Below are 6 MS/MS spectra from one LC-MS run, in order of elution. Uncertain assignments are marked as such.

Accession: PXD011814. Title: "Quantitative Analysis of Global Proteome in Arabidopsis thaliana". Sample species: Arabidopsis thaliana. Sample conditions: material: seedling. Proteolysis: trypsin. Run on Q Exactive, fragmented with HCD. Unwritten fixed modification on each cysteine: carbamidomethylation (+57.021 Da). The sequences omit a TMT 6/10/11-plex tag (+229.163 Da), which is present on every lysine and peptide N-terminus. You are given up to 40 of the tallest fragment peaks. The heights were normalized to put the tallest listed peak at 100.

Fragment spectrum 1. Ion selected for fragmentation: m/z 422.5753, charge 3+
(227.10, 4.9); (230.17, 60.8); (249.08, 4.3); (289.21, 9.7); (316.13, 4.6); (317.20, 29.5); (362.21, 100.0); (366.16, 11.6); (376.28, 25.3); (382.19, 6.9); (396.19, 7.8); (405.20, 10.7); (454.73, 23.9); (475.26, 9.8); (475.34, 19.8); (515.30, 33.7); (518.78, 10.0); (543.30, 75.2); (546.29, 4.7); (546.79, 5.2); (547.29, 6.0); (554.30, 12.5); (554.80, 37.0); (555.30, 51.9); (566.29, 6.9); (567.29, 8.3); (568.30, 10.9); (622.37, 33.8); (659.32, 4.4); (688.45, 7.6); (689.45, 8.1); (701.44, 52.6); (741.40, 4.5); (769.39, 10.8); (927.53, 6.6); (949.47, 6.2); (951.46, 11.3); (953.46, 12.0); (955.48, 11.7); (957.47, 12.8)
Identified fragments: 376.28 is y1 +K, 475.34 is y2 +V, 362.21 is y4(2+) +PE[Cation:Na], 475.26 is y6(2+) +PE, 317.20 is b1 +S, 543.30 is b3 +PE, 289.21 is a1, 515.30 is a3, 230.17 is whole tag
Interpretation: SPEPEVK with a sodium ion in place of a proton (+21.982 Da) (unlocalised) (90%)
Organism: Arabidopsis thaliana
Observed mass: 1264.704 Da

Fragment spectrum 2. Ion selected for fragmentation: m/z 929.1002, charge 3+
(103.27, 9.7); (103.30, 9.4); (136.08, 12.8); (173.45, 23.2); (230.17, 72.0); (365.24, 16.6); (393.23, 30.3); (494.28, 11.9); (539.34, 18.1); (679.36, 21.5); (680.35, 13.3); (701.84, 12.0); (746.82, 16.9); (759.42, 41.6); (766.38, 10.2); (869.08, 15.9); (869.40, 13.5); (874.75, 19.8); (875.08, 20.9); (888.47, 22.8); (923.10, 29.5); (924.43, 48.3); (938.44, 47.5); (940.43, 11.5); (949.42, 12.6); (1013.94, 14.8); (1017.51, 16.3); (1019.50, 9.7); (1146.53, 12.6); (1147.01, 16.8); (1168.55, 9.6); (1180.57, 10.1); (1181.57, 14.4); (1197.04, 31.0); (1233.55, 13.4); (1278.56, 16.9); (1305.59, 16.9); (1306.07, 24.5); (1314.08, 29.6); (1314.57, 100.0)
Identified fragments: 539.34 is y2 +KY, 759.42 is y4 +GY, 888.47 is y5 +E, 1017.51 is y6 +E, 1180.57 is y7 +Y, 924.43 is y14(2+), 1146.53 is y20(2+), 1197.04 is y21(2+) +T, 393.23 is b1 +Y, 494.28 is b2 +T, 679.36 is b5 +GGA, 766.38 is b6 +S, 938.44 is b8 +GD, 365.24 is a1, 923.10 is precursor-H2O(3+), 136.08 is imm. Y, 230.17 is whole tag, 1181.57 is y7 iso1
Interpretation: YTGGASGDSAASESLYEEGYKY with a sodium ion in place of a proton (+21.982 Da) (unlocalised) (40%)
Observed mass: 2784.279 Da

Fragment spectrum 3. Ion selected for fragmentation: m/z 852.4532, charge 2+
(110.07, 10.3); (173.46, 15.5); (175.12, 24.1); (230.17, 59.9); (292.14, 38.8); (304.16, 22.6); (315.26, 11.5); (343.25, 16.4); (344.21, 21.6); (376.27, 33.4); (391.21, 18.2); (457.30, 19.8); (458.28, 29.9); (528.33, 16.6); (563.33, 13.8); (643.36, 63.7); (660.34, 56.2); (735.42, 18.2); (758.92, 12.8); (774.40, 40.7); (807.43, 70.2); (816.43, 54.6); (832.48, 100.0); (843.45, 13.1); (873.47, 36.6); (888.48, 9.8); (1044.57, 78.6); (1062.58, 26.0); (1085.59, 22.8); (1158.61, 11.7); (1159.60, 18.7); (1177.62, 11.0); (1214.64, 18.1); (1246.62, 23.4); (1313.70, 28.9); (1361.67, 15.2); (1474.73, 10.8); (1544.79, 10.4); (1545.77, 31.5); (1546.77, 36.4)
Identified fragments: 175.12 is y1 +R, 304.16 is y2 +E, 888.48 is y8, 1044.57 is y10 +GV, 1159.60 is y11 +N[Deamidated], 1246.62 is y12 +S, 1361.67 is y13 +D, 343.25 is b1 +I, 458.28 is b2 +D, 660.34 is b4 +SN[Deamidated], 816.43 is b6 +GV, 1158.61 is b10, 315.26 is a1, 843.45 is precursor-H2O(2+), 230.17 is whole tag
Interpretation: IDSN[Deamidated]GVASALLEER (99%)
Formula: C69[13C]4H123N18[15N]O27
Share of listed intensity explained: 38%
Bond coverage: 8 of 13
Observed mass: 1702.892 Da
Stretches of unproven order: G5-V6, A7-L10, L11-E12

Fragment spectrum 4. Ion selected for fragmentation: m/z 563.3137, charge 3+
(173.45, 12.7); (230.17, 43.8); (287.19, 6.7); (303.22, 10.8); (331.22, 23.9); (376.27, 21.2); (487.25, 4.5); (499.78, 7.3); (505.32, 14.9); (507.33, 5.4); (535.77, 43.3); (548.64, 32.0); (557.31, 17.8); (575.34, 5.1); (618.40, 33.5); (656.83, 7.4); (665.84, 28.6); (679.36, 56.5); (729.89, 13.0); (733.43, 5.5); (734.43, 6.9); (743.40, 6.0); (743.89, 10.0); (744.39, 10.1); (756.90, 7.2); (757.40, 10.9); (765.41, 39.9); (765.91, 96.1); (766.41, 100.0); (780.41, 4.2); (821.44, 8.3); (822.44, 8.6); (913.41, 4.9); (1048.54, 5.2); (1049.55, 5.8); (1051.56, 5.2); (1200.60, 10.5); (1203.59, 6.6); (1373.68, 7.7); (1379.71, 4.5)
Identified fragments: 376.27 is y1 +K, 505.32 is y2 +E, 618.40 is y3 +L, 679.36 is y10(2+), 331.22 is b1 +T, 575.34 is b3 +PF, 303.22 is a1, 230.17 is whole tag
Interpretation: TPFTSGLDLEK with a sodium ion in place of a proton (+21.982 Da) (unlocalised) (90%)
Observed mass: 1686.919 Da

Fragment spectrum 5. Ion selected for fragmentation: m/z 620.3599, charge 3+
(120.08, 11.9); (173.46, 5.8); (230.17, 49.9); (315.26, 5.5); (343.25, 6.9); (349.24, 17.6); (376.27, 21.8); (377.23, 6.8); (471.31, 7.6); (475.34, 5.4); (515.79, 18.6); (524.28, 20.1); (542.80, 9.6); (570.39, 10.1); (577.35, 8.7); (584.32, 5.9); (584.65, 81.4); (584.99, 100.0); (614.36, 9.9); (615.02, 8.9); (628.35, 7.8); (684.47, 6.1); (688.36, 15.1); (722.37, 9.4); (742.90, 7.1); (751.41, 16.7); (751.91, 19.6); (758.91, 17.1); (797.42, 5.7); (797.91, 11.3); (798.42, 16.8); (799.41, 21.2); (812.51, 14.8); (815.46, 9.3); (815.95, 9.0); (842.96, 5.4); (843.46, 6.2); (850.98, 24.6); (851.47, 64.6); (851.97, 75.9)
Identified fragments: none made
Interpretation: none found
Observed mass: 1858.058 Da

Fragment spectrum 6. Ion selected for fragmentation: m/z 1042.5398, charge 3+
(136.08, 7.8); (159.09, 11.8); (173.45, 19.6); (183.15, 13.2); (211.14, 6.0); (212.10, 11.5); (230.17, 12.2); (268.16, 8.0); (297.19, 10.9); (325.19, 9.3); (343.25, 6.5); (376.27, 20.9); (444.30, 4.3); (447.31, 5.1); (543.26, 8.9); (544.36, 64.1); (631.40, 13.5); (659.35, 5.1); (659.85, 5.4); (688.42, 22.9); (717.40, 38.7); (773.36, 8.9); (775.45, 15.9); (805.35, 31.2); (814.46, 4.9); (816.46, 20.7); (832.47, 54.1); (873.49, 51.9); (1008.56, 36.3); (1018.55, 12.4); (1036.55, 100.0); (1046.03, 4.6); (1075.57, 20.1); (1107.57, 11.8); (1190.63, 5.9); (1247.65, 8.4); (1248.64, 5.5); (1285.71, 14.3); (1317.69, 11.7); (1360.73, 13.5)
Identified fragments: 376.27 is y1 +K, 447.31 is y2 +A, 544.36 is y3 +P, 631.40 is y4 +S, 688.42 is y5 +G, 775.45 is y6 +S, 832.47 is y7 +G, 1018.55 is y8 +W, 1075.57 is y9 +G, 1285.71 is y11 +PL, 343.25 is b1 +L, 444.30 is b2 +T, 717.40 is b5 +GTD, 816.46 is b6 +V, 873.49 is b7 +G, 1036.55 is b8 +Y, 1190.63 is b10 +PG, 1247.65 is b11 +G, 1360.73 is b12 +L, 814.46 is y7-H2O, 1008.56 is a8, 183.15 is internal PL-CO, 211.14 is internal PL, 212.10 is internal PGG, 268.16 is internal PLG, 325.19 is internal PGGL, 543.26 is internal PGGLW[Dioxidation], 136.08 is imm. Y, 159.09 is imm. W, 230.17 is whole tag
Interpretation: LTGTDVGYPGGLW[Dioxidation]FDPLGWGSGSPAK (70%); else LTGTDVGYPGGLWFDPLGW[Dioxidation]GSGSPAK (5%)
Localization is not certain.
Observed mass: 3124.598 Da